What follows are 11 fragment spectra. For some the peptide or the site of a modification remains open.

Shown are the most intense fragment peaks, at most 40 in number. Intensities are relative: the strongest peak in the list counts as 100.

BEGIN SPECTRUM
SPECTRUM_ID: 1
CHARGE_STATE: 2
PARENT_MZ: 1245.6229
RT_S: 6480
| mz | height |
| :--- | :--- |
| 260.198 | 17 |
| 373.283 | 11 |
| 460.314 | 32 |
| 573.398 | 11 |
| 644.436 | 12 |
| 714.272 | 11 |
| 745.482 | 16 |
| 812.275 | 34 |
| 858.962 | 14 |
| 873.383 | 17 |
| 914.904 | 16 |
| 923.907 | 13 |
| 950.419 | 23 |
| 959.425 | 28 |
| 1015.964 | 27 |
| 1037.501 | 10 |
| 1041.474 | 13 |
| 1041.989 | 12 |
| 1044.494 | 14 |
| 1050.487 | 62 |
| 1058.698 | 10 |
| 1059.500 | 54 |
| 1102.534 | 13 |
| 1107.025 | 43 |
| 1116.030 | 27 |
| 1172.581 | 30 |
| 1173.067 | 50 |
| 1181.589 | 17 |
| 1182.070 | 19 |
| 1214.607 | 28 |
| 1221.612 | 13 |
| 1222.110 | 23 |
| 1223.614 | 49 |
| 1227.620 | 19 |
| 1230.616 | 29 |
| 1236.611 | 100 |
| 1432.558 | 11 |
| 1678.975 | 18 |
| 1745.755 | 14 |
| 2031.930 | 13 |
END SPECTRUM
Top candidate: AVSDASAGDYGSAIETLVTAISLIK plus a calcium ion in place of two protons (+37.947 Da), site not determined
Assignment confidence: 40%
Neutral mass: 2489.231 Da
Labelled peaks: {"260.198": "y2", "373.283": "y3", "460.314": "y4", "573.398": "y5", "644.436": "y6", "745.482": "y7", "812.275": "b9", "1236.611": "parent-H2O²⁺", "1432.558": "b15", "1678.975": "y16", "1745.755": "b18"}

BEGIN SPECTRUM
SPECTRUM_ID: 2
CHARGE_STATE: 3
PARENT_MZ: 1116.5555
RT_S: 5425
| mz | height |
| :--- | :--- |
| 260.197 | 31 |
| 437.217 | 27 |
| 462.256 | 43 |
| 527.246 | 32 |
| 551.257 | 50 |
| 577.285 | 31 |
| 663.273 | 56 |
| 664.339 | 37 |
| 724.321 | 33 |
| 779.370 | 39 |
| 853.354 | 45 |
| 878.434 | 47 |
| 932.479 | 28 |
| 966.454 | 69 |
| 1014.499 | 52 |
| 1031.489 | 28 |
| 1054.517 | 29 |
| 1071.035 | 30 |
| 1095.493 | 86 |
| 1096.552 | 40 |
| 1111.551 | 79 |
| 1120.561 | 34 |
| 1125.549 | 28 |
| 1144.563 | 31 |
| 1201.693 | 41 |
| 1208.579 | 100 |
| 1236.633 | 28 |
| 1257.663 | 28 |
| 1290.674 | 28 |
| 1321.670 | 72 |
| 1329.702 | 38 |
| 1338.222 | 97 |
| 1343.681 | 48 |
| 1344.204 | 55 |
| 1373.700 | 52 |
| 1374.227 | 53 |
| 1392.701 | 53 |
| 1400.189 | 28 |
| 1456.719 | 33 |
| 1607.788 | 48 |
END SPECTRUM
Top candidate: IVKPNGEKPDEFESGISQALLELEM[Oxidation]N[Deamidated]SDLK
Assignment confidence: 90%
Formula: C145H235N35O53S
Error: -1.3 ppm
Backbone bonds with an ion: 12 of 29
Protein match: Small ribosomal subunit protein eS7 (RPS7, P62081)
Species: Homo sapiens
Neutral mass: 3346.645 Da
Order not fixed by the main ion series: I1-E11, F12-I16, S17-Q18, S27-D28, L29-K30
Labelled peaks: {"260.197": "y2", "462.256": "y4", "577.285": "y5", "724.321": "y6", "853.354": "y7", "966.454": "y8", "1031.489": "y9-CH4SO", "1071.035": "y19²⁺", "1095.493": "y9", "1208.579": "y10", "1257.663": "y11-CH4SO", "1321.670": "y11", "1392.701": "y12", "1607.788": "y14"}

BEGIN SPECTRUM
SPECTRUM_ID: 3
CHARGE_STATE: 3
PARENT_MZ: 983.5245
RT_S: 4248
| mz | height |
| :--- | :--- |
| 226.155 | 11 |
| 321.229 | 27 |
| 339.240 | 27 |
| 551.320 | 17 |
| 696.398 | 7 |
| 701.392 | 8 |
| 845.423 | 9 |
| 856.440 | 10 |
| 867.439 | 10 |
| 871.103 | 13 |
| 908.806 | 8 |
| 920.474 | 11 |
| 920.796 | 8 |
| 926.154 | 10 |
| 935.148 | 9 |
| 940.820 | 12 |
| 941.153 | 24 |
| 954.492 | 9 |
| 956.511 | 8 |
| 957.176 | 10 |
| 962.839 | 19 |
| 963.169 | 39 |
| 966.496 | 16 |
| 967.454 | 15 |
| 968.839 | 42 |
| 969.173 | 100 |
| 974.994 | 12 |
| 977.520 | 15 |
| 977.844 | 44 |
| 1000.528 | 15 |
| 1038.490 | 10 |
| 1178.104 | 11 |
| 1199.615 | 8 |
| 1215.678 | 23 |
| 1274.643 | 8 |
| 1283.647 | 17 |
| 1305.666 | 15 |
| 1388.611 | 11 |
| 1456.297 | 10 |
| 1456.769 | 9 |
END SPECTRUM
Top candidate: KPLPDHVSIVEPKDEILPTTPISEQK + a potassium ion in place of a proton (+37.956 Da) (site open)
Assignment confidence: 40%
Neutral mass: 2947.552 Da
Labelled peaks: {"226.155": "b2", "321.229": "b3-H2O", "339.240": "b3", "551.320": "b5", "701.392": "y6", "867.439": "y15²⁺", "940.820": "y25³⁺", "941.153": "y25³⁺+i", "966.496": "b17-NH3²⁺", "974.994": "b17²⁺", "977.520": "parent-H2O³⁺", "977.844": "parent-NH3³⁺", "1000.528": "y9", "1199.615": "y21²⁺", "1215.678": "b11", "1305.666": "y23²⁺"}

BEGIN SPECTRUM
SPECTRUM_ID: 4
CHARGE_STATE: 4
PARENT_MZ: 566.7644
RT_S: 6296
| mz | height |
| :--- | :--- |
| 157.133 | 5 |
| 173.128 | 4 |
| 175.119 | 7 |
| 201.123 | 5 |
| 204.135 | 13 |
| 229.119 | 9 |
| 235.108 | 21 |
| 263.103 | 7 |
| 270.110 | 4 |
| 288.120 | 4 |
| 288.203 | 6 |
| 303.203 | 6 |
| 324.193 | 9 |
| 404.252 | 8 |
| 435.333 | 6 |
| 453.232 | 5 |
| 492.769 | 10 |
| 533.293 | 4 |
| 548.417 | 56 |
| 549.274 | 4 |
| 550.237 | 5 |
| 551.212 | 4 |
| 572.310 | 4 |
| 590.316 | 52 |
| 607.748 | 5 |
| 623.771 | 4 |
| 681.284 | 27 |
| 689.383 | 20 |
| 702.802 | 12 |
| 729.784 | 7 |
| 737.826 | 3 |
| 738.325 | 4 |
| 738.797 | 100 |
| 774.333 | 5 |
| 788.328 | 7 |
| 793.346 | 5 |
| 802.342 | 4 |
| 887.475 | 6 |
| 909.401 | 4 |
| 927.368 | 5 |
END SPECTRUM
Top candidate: DFIATLEAEAFDDVVGETVGK plus a calcium ion in place of two protons (+37.947 Da), site not determined
Assignment confidence: 90%
Protein match: Microtubule-associated protein 4 (MAP4, P27816)
Species: Homo sapiens
Neutral mass: 2263.028 Da
Labelled peaks: {"204.135": "y2", "235.108": "a2", "263.103": "b2", "270.110": "internal GET-H2O", "288.120": "internal GET", "303.203": "y3", "404.252": "y4", "533.293": "y5", "572.310": "y6-H2O", "590.316": "y6", "689.383": "y7", "737.826": "y14²⁺", "738.325": "y14²⁺+i", "793.346": "y15-H2O²⁺", "802.342": "y15²⁺"}

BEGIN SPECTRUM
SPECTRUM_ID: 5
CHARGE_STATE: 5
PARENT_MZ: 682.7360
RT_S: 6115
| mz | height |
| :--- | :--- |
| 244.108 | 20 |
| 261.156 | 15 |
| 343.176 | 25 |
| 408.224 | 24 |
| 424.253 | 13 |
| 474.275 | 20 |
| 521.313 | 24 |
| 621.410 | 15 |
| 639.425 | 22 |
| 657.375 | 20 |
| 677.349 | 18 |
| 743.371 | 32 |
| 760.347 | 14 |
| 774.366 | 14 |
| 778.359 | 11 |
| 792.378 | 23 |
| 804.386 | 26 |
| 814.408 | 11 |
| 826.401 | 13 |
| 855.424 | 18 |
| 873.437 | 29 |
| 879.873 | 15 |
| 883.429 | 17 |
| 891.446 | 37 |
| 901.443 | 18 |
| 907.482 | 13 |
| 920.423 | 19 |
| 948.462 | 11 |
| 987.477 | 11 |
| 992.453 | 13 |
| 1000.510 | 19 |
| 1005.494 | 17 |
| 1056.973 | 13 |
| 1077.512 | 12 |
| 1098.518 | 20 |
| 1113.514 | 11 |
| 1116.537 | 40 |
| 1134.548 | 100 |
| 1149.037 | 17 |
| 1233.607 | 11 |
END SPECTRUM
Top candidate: KPPTFGDASVIALELLNSGYEFDEGSIIFNK and a calcium ion in place of two protons (+37.947 Da), position not fixed by the fragments
Assignment confidence: 40%
Neutral mass: 3408.644 Da
Labelled peaks: {"261.156": "y2", "408.224": "y3", "424.253": "b4", "521.313": "y4", "743.371": "b7", "814.408": "b8", "883.429": "b9-H2O", "901.443": "b9", "907.482": "y8", "992.453": "y17²⁺", "1000.510": "b10", "1005.494": "y9-NH3", "1056.973": "y18²⁺", "1113.514": "y19²⁺", "1149.037": "y20²⁺"}

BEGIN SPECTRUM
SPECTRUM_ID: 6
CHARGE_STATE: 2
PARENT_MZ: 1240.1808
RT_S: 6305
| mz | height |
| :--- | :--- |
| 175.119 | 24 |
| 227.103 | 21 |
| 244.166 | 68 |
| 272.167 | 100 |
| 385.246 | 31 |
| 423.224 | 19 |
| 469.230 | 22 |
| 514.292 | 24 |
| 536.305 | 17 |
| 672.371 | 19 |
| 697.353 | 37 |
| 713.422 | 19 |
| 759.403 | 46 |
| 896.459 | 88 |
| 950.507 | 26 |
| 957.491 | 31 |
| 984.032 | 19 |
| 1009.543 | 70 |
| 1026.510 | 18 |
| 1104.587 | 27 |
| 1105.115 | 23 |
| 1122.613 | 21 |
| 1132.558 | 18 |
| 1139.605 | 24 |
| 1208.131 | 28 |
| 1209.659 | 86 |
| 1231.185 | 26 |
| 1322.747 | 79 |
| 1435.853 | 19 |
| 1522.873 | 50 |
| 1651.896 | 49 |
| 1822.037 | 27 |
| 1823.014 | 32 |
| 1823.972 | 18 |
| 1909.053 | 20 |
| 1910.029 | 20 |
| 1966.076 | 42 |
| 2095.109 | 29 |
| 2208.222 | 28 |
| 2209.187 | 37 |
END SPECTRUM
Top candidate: [Carbamidomethyl]-TLLEGSGLESIISIIHSSLAEPR
Assignment confidence: 65%
Neutral mass: 2478.347 Da
Labelled peaks: {"175.119": "y1", "227.103": "internal EP", "244.166": "a2", "272.167": "y2", "385.246": "b3", "514.292": "b4", "672.371": "y6", "697.353": "b7-H2O", "759.403": "y7", "896.459": "y8", "957.491": "b9", "1009.543": "y9", "1026.510": "b10-H2O", "1104.587": "b21²⁺", "1122.613": "y10", "1139.605": "b11-H2O", "1209.659": "y11", "1231.185": "parent-H2O²⁺", "1322.747": "y12", "1435.853": "y13", "1522.873": "y14", "1651.896": "y15", "1822.037": "y17", "1909.053": "y18", "1966.076": "y19", "2095.109": "y20", "2208.222": "y21"}

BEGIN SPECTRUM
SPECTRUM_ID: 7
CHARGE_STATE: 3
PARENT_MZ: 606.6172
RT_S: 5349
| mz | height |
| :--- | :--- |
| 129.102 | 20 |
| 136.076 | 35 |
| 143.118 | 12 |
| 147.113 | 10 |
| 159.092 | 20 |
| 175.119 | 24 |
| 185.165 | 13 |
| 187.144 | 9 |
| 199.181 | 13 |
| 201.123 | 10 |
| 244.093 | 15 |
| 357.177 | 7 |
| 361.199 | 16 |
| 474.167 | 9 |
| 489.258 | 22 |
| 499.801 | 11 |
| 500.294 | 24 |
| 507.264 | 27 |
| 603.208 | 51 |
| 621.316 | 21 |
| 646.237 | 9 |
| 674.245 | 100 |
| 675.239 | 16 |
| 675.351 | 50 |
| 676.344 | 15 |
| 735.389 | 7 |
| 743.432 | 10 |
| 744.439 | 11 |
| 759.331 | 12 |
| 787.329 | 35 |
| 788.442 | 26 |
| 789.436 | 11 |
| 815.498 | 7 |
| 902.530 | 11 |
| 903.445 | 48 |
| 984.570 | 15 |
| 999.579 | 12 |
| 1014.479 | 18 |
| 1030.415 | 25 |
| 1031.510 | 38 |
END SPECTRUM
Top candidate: M[Oxidation]TD[Dehydrated]QEAIQDLWQWR
Assignment confidence: 50%
Other contenders: M[Oxidation]T[Dehydrated]DQEAIQDLWQWR - 30%; M[Oxidation]TDQE[Dehydrated]AIQDLWQWR - 10%
The doubt is over which residue is modified.
Protein match: Nucleophosmin (NPM1, P06748)
Species: Homo sapiens
Neutral mass: 1816.830 Da
Labelled peaks (first sequence): {"159.092": "W immonium", "175.119": "y1", "244.093": "internal QD", "357.177": "internal IQD", "361.199": "y2", "474.167": "b4", "489.258": "y3", "603.208": "b5", "674.245": "b6", "759.331": "a7", "787.329": "b7", "903.445": "y6", "1014.479": "y7-NH3", "1030.415": "b9", "1031.510": "y7"}

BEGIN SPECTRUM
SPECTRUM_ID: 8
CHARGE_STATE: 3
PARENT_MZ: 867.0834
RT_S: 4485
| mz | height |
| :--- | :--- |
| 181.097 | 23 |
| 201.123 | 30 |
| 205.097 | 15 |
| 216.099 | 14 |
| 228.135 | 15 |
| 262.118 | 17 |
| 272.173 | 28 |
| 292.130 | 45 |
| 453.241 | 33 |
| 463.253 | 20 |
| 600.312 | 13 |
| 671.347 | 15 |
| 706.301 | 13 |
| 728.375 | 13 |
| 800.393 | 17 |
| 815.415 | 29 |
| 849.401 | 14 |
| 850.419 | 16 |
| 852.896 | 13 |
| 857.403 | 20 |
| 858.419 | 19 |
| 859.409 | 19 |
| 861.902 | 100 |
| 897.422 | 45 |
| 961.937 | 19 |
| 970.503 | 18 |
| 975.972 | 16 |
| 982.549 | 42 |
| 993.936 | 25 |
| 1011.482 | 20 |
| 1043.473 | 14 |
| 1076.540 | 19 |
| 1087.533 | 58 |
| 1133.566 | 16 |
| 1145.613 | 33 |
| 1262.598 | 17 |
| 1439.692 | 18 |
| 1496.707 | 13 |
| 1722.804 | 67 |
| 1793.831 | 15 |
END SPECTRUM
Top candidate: SLYQSAGVAPESFEYIE[Carbamidomethyl]AHGTGTK
Assignment confidence: 30%
Other contenders: SLYQSAGVAPESFE[Carbamidomethyl]YIEAHGTGTK - 5%
The doubt is over which residue is modified.
Neutral mass: 2598.228 Da
Labelled peaks (first sequence): {"201.123": "b2", "216.099": "internal QS", "228.135": "internal AGV", "292.130": "internal YQ", "463.253": "y5", "600.312": "y6", "671.347": "y7", "852.896": "y15-H2O²⁺", "857.403": "y8", "861.902": "y15²⁺", "897.422": "y16²⁺", "970.503": "y9", "1133.566": "y10", "1262.598": "y11", "1496.707": "y13", "1722.804": "y15", "1793.831": "y16"}

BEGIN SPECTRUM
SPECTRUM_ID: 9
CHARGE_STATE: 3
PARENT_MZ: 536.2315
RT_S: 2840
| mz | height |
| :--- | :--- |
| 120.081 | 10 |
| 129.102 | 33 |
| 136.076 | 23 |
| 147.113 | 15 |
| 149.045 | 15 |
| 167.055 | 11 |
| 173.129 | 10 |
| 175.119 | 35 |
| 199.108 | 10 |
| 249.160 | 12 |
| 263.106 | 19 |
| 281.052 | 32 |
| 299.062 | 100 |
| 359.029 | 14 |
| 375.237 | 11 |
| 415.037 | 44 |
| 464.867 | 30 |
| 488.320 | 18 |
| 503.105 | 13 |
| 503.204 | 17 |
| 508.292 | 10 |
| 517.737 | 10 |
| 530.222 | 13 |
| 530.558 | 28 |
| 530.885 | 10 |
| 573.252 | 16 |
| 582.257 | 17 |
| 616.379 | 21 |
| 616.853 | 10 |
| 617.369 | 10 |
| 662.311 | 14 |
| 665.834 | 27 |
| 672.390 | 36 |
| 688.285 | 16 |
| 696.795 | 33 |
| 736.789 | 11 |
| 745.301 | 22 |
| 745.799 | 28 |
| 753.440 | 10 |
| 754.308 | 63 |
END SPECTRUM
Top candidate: VDNDENEHQLSLR with a calcium ion in place of two protons (+37.947 Da) (unlocalised)
Assignment confidence: 90%
Protein match: Nucleophosmin (NPM1, P06748)
Species: Homo sapiens
Neutral mass: 1605.673 Da
Labelled peaks: {"175.119": "y1", "375.237": "y3", "464.867": "y11³⁺", "488.320": "y4", "530.222": "parent-H2O³⁺", "530.558": "parent-NH3³⁺", "573.252": "y9-H2O²⁺", "582.257": "y9²⁺", "616.379": "y5", "688.285": "y11-NH3²⁺", "696.795": "y11²⁺", "745.301": "y12-H2O²⁺", "745.799": "y12-NH3²⁺", "753.440": "y6", "754.308": "y12²⁺"}

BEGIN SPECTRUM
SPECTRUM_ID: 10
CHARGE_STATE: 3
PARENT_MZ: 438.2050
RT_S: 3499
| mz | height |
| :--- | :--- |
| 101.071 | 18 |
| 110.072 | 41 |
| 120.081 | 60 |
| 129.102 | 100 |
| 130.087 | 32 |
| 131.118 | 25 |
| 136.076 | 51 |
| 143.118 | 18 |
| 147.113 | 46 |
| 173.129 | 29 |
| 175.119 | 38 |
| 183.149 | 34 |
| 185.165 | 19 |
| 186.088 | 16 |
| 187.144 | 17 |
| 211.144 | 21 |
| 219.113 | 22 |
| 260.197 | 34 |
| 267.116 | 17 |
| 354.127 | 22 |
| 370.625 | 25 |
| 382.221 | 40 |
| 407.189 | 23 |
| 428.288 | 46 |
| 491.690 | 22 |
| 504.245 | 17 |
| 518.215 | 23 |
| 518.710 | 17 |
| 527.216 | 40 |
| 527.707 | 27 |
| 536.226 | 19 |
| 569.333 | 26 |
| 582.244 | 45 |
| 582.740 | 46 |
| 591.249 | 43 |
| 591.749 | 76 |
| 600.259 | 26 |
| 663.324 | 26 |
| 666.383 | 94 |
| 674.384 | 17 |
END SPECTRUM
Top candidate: LQEESDLELAK, carrying a calcium ion in place of two protons (+37.947 Da) at an undetermined site
Assignment confidence: 40%
Neutral mass: 1311.593 Da
Labelled peaks: {"101.071": "Q immonium", "129.102": "y1-H2O", "130.087": "y1-NH3", "147.113": "y1", "407.189": "y7²⁺", "527.216": "y9-H2O²⁺", "527.707": "y9-NH3²⁺", "536.226": "y9²⁺", "591.249": "y10-H2O²⁺", "591.749": "y10-NH3²⁺", "600.259": "y10²⁺"}

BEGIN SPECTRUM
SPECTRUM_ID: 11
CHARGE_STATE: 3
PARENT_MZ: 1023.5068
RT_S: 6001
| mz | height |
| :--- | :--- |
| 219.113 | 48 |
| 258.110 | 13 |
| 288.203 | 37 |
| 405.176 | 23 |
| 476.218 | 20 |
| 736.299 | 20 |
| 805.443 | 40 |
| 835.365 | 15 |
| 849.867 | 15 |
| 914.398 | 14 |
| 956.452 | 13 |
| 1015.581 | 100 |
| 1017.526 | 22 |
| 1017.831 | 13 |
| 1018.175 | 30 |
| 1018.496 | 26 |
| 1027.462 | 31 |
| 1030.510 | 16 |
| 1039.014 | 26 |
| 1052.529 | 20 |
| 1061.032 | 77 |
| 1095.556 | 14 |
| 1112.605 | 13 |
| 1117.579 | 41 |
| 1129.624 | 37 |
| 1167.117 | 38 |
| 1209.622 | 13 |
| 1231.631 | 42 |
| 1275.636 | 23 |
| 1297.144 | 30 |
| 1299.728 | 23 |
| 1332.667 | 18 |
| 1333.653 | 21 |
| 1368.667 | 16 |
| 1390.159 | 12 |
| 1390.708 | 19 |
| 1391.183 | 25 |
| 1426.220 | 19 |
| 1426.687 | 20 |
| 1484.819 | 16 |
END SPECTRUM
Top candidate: AFADAMEVIPSTLAENAGLNPISTVTELR and a potassium ion in place of a proton (+37.956 Da), position not fixed by the fragments
Assignment confidence: 90%
Protein match: T-complex protein 1 subunit delta (CCT4, P50991)
Species: Homo sapiens
Neutral mass: 3067.499 Da
Labelled peaks: {"219.113": "b2", "258.110": "internal ADA", "288.203": "y2", "405.176": "b4", "476.218": "b5", "736.299": "b7", "805.443": "y7", "835.365": "b8", "1015.581": "y9", "1017.831": "parent-NH3³⁺", "1052.529": "y20-NH3²⁺", "1061.032": "y20²⁺", "1112.605": "y10-NH3", "1117.579": "y21²⁺", "1129.624": "y10", "1167.117": "y22²⁺", "1231.631": "y23²⁺", "1297.144": "y24²⁺", "1299.728": "y12", "1332.667": "y25²⁺", "1484.819": "y14"}

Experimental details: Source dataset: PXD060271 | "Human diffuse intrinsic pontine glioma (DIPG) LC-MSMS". Sampled organism(s): Homo sapiens. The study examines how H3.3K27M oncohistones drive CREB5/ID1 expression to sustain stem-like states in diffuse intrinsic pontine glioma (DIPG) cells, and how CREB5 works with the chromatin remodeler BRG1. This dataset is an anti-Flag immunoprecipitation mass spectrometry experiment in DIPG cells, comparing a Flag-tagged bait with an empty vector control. Sample details: material: cells; extract: anti-Flag immunoprecipitation. Peptides were produced with trypsin as the protease. Measured on Q Exactive HF (HCD).